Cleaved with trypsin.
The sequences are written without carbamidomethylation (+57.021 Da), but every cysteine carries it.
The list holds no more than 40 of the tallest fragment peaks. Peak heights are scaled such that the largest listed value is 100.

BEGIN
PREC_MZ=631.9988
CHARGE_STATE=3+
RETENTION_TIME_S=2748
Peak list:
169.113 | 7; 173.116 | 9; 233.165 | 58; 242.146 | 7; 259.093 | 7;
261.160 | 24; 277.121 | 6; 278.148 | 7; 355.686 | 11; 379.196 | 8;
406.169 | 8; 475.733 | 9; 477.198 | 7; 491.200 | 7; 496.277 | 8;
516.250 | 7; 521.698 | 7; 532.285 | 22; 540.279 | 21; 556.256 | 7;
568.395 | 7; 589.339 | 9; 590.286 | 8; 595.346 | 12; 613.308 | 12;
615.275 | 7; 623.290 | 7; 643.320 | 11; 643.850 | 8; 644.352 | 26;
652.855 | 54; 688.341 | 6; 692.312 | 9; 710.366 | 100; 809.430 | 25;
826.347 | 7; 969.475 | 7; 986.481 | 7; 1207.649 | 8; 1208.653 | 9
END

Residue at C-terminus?
Lysine, symbol K.

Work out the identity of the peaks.
379.196 y3
613.308 y5
710.366 y6
355.686 y6²⁺
809.430 y7
1207.649 y11
652.855 y12²⁺
261.160 b2
590.286 b5
986.481 b9
496.277 y9-H2O²⁺
643.850 y12-H2O²⁺
233.165 a2
259.093 int. EE
477.198 int. FEEA
595.346 int. PPTTVV
1208.653 y11 iso1

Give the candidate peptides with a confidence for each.
IFEEAPPTTVVPPHTMK
Reliability: almost certain
Close rivals: none found

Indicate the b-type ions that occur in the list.
b2, b5 and b9.

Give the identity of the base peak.
m/z 710.366 is identified as y6, representing the last 6 residues (PPHTMK), charge 1+.

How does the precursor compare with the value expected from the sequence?
That is an error of +2.1 ppm, since the calculated m/z is 631.9975.